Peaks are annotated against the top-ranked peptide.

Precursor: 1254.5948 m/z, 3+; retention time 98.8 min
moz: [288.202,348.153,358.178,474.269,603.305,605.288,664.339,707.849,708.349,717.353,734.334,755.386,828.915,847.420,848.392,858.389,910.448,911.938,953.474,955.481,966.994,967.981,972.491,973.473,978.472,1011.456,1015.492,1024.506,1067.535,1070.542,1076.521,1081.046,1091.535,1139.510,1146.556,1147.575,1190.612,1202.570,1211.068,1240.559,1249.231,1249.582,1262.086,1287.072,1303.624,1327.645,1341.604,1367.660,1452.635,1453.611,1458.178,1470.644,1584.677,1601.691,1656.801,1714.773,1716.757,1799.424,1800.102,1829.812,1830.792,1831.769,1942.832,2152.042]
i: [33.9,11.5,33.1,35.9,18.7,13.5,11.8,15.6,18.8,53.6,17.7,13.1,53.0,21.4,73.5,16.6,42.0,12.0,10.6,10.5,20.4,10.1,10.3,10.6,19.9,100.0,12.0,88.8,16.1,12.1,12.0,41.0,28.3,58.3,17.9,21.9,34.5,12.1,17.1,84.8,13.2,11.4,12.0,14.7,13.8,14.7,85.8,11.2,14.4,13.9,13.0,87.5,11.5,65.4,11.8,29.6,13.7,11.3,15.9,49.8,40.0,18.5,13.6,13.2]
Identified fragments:
288.202 → y2 +LR
474.269 → y4 +GE
603.305 → y5 +E
717.353 → y6 +N
848.392 → y7 +M
1011.456 → y8 +Y
1139.510 → y9 +Q
1240.559 → y10 +T
1341.604 → y11 +T
1470.644 → y12 +E
1601.691 → y13 +M
1714.773 → y14 +L
1829.812 → y15 +D
1458.178 → y24++
348.153 → b3 +FAE
605.288 → b5 +KE
734.334 → b6 +E
847.420 → b7 +L
978.472 → b8 +M
1091.535 → b9 +L
1190.612 → b10 +V
1327.645 → b11 +H
664.339 → b11++
707.849 → b12++ +S
1656.801 → b14 +LE
828.915 → b14++
910.448 → b15++ +Y
966.994 → b16++ +I
1024.506 → b17++ +D
1081.046 → b18++ +L
1146.556 → b19++ +M
1211.068 → b20++ +E
1452.635 → y12-H2O
1453.611 → y12-NH3
1584.677 → y13-NH3
755.386 → b13-H2O++
1015.492 → b17-H2O++
1202.570 → b20-NH3++
1303.624 → b22-NH3++
1367.660 → b23-NH3++
708.349 → b12++ isotope
Top hit: FAEKEELMLVHSLEYIDLMETTQYMNEGELR, 0.99
Mods: none
Molecular formula: C165H257N39O55S3
Precursor mass error: -1.3 ppm
Taxon: Homo sapiens
Neutral mass: 3760.763 Da

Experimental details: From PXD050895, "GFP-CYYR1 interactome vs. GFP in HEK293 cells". Species of origin: Homo sapiens. Sample conditions: strain: HEK293; material: cell lysate; extract: GFP-Trap affinity pull-down. Proteolysis: trypsin. Mass spectrometer: Q Exactive HF-X. Fragmentation method: HCD.